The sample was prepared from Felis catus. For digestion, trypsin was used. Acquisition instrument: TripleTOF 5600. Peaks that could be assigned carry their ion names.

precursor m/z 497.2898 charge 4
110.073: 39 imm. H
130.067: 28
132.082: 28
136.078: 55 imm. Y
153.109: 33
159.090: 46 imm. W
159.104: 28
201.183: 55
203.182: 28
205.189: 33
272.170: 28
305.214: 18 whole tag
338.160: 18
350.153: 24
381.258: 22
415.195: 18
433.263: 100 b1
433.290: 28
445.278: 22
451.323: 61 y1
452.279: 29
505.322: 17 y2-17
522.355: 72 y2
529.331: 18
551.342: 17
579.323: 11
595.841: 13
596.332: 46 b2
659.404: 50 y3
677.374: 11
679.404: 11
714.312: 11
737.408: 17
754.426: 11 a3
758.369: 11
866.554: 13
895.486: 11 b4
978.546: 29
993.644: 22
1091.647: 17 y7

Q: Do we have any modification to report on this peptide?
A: Yes, the peptide carries an iTRAQ 8-plex tag on the N-terminus and an iTRAQ 8-plex tag on K11.

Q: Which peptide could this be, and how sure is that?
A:
  [iTRAQ8plex]-QYWLITAFHAK[iTRAQ8plex] - 99%